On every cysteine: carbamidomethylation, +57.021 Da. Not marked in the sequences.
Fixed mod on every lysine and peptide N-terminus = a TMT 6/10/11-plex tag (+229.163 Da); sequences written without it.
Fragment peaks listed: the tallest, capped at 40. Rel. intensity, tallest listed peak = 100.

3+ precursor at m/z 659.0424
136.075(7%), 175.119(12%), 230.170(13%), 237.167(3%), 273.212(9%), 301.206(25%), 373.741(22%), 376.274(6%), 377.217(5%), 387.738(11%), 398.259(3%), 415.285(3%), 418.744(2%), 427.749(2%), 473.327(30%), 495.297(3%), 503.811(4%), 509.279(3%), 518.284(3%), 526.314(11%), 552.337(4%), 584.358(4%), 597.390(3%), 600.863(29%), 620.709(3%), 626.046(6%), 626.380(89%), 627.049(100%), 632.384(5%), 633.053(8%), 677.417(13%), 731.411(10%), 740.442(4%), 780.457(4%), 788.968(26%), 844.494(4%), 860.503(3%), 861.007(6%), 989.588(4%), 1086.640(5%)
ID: APPLS(ph)PPPPARPTVIR (0.90)
Molecular formula: C85[13C]4H149N23[15N]O24P | Monoisotopic mass: 1974.1019 Da | Error: +1.8 ppm | Bonds covered: 6 of 15 | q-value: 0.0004 | Protein's organism: Danio rerio
Peaks accounted for: {"626.380": "parent-H3PO4³⁺", "600.863": "y11²⁺", "788.968": "y15-H3PO4²⁺", "301.206": "b1", "230.170": "tag ion", "677.417": "b5-H3PO4", "175.119": "y1", "273.212": "a1", "1086.640": "y10-NH3", "740.442": "y14-H3PO4²⁺", "552.337": "y10²⁺", "503.811": "y9²⁺", "989.588": "y9-NH3", "495.297": "y9-NH3²⁺", "398.259": "b2"}

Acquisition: Source species: Danio rerio. The study asks how loss of the fatty acid elongase elovl6 rewires lipid and glucose metabolism in zebrafish liver. Livers of wild-type and elovl6 knockout fish (three fish pooled per sample, three samples per genotype) were analysed by transcriptomics, TMT proteomics and TMT phosphoproteomics. These runs are high-pH fractions of one TMT-labelled, phosphopeptide-enriched pool holding both genotypes. Sample conditions: material: liver; extract: IMAC phosphopeptide enrichment; tmt mix: wild type and elovl6 knockout livers. The enzyme used for digestion was trypsin. The spectra come from Q Exactive Plus, and fragmentation was by HCD.